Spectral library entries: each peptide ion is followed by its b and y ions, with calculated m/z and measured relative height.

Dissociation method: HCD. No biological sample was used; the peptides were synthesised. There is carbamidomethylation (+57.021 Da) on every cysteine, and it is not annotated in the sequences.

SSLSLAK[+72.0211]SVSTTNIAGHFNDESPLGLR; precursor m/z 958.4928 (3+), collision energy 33
175.119|100 [y1],
288.155|12 [b3],
288.203|11 [y2],
642.393|9 [y6],
771.436|8 [y7],
964.977|17 [y18^2],
994.508|55 [b19^2],
1000.506|17 [y9],
1014.511|17 [y19^2],
1058.027|24 [y20^2],
1147.574|23 [y10],
1158.085|12 [y21^2],
1193.604|12 [y22^2],
1284.633|12 [y11],
1341.655|16 [y12],
1412.692|32 [y13]

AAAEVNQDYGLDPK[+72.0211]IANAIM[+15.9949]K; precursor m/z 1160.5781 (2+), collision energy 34
143.081|33 [b2],
147.113|9 [y1],
214.119|65 [b3],
294.148|65 [y2],
343.161|90 [b4],
407.232|23 [y3],
442.230|22 [b5],
478.269|24 [y4],
556.273|10 [b6],
592.312|37 [y5],
663.349|64 [y6],
684.331|10 [b7],
776.433|18 [y7],
799.358|10 [b8],
962.421|7 [b9],
1073.602|100 [y9],
1188.629|16 [y10],
1301.713|8 [y11],
1358.735|26 [y12],
1521.798|14 [y13],
1636.825|14 [y14]

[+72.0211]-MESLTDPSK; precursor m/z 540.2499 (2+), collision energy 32
147.113|19 [y1],
234.145|10 [y2],
274.140|1 [y5^2],
330.682|1 [y6^2],
331.198|100 [y3],
446.225|14 [y4],
533.228|1 [b4],
547.272|40 [y5],
660.356|17 [y6],
747.388|76 [y7],
876.431|30 [y8]

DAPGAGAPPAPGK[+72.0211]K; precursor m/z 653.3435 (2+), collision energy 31
147.113|30 [y1],
187.071|5 [b2],
341.146|7 [b4],
347.229|3 [y2],
383.727|6 [y7^2],
412.183|8 [b5],
469.204|4 [b6],
483.274|5 [y10^2],
501.303|23 [y4],
540.241|11 [b7],
560.311|30 [y12^2],
572.340|8 [y5],
580.291|1 [b13^2],
669.393|9 [y6],
766.446|100 [y7],
805.384|5 [b10],
837.483|5 [y8],
894.504|20 [y9],
965.541|9 [y10],
1022.563|6 [y11],
1119.616|1 [y12]

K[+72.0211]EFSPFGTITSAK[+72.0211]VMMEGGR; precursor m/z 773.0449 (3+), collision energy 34
175.119|41 [y1],
232.140|6 [y2],
289.162|42 [y3],
330.166|37 [b2],
331.163|7 [b5^2],
418.204|32 [y4],
477.234|26 [b3],
483.732|6 [b8^2],
490.239|11 [y8^2],
549.245|44 [y5],
564.266|23 [b4],
661.319|12 [b5],
680.285|100 [y6],
779.354|99 [y7],
808.388|15 [b6],
865.409|14 [b7],
950.465|6 [b16^2],
966.457|29 [b8],
979.470|49 [y8],
1050.507|30 [y9],
1137.539|63 [y10],
1238.587|70 [y11]

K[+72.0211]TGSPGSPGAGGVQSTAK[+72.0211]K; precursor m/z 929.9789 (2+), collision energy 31
147.113|17 [y1],
302.171|52 [b2],
347.229|45 [y2],
359.193|29 [b3],
418.266|20 [y3],
446.225|60 [b4],
485.235|10 [b11^2],
519.314|3 [y4],
586.817|33 [y12^2],
600.299|10 [b6],
606.346|20 [y5],
627.310|2 [b14^2],
630.333|6 [y13^2],
687.331|10 [b7],
707.370|34 [y15^2],
734.404|19 [y6],
750.886|2 [y16^2],
833.473|10 [y7],
890.494|2 [y8],
912.442|24 [b10],
947.516|26 [y9],
1018.553|9 [y10],
1026.485|4 [b12],
1075.574|3 [y11],
1172.627|100 [y12],
1253.612|1 [b14],
1259.659|4 [y13],
1316.680|7 [y14],
1413.733|58 [y15],
1500.765|10 [y16],
1658.834|8 [y18]

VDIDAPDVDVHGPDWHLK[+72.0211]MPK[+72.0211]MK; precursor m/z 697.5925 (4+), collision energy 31
147.113|50 [y1],
160.095|2 [y3^3],
215.103|72 [b2],
278.153|8 [y2],
328.187|9 [b3],
386.212|14 [y8^3],
443.214|16 [b4],
448.239|2 [y9^3],
453.743|6 [y6^2],
478.269|8 [y3],
510.285|6 [y7^2],
575.322|48 [y4],
578.815|8 [y8^2],
583.625|3 [y13^3],
588.780|2 [b11^2],
590.269|6 [b16^3],
616.648|3 [y14^3],
654.990|9 [y15^3],
671.854|48 [y9^2],
688.013|6 [y16^3],
706.363|25 [y5],
726.355|5 [y17^3],
729.368|3 [y10^2],
758.706|100 [y18^3],
777.894|14 [y11^2],
782.385|19 [y19^3],
806.405|28 [y12^2],
820.728|12 [y20^3],
825.399|5 [b8],
858.422|5 [y21^3],
874.934|48 [y13^2],
896.765|4 [y22^3],
906.479|35 [y6],
924.468|4 [y14^2],
981.982|14 [y15^2],
1019.563|16 [y7],
1031.516|6 [y16^2],
1041.500|1 [b18^2],
1089.030|9 [y17^2],
1137.556|7 [y18^2],
1156.622|12 [y8],
1173.074|8 [y19^2],
1342.701|1 [y9],
1554.781|1 [y11],
1611.802|4 [y12],
1748.861|1 [y13]

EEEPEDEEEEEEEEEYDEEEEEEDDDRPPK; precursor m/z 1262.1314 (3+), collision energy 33
259.092|100 [b2],
341.218|27 [y3],
388.135|63 [b3],
497.319|45 [y4],
612.346|34 [y5],
727.373|22 [y6],
729.257|21 [b6],
808.832|16 [y13^2],
842.400|23 [y7],
858.300|31 [b7],
947.877|16 [y15^2],
971.443|36 [y8],
987.343|21 [b8],
1076.919|24 [y17^2],
1100.485|44 [y9],
1116.385|19 [b9],
1229.528|15 [y10],
1358.571|21 [y11],
1487.613|23 [y12],
1586.082|17 [y25^2]

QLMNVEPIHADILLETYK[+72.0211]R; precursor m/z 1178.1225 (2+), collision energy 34
175.119|26 [y1],
242.150|34 [b2],
373.190|20 [b3],
375.235|6 [y2],
487.233|16 [b4],
538.298|9 [y3],
586.302|6 [b5],
639.346|33 [y4],
647.356|4 [y10^2],
715.344|4 [b6],
715.886|19 [y11^2],
768.389|18 [y5],
772.428|3 [y12^2],
820.954|18 [y13^2],
881.473|22 [y6],
992.031|5 [y16^2],
994.557|28 [y7],
1057.551|4 [y17^2],
1107.641|44 [y8],
1133.577|4 [b10],
1222.668|35 [y9],
1248.604|4 [b11],
1293.705|61 [y10],
1430.764|48 [y11],
1543.848|9 [y12],
1640.901|100 [y13],
1769.943|17 [y14]

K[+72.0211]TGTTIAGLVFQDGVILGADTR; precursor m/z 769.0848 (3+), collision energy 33
175.119|100 [y1],
276.167|77 [y2],
281.148|10 [b5^2],
302.171|12 [b2],
373.208|8 [b7^2],
373.214|8 [y7^2],
391.194|6 [y3],
462.231|17 [y4],
519.252|82 [y5],
632.336|88 [y6],
731.383|10 [b14^2],
745.409|60 [b7],
745.420|60 [y7],
802.430|20 [b8],
901.510|54 [y9],
915.515|16 [b9],
1014.583|8 [b10],
1016.537|51 [y10],
1144.596|32 [y11],
1291.664|23 [y12]

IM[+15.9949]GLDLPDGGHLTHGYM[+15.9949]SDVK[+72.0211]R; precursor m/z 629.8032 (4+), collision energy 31
175.119|16 [y1],
261.127|23 [b2],
318.148|23 [b3],
375.235|8 [y2],
394.185|1 [y9^3],
412.203|2 [y6^2],
431.232|6 [b4],
474.303|15 [y3],
493.734|1 [y7^2],
510.917|1 [b15^3],
511.249|10 [y12^3],
522.245|2 [y8^2],
530.256|5 [y13^3],
546.259|20 [b5],
549.263|10 [y14^3],
561.766|1 [b11^2],
565.272|2 [b16^3],
587.606|1 [y15^3],
589.330|8 [y4],
590.774|2 [y9^2],
618.308|1 [b12^2],
619.956|40 [y16^3],
641.298|3 [y10^2],
657.651|9 [y17^3],
676.362|21 [y5],
695.993|4 [y18^3],
697.840|9 [y11^2],
733.688|2 [y19^3],
752.695|1 [y20^3],
766.370|11 [y12^2],
781.365|1 [b21^3],
794.880|6 [y13^2],
801.707|3 [y21^3],
823.391|29 [y14^2],
823.398|29 [y6],
871.423|1 [b8],
880.905|18 [y15^2],
920.921|17 [b17^2],
928.444|1 [b9],
929.431|100 [y16^2],
985.973|5 [y17^2],
986.461|10 [y7],
1043.483|16 [y8],
1043.487|16 [y18^2],
1100.029|1 [y19^2],
1122.525|1 [b11],
1128.539|2 [y20^2],
1180.542|3 [y9],
1281.589|4 [y10],
1394.673|1 [y11]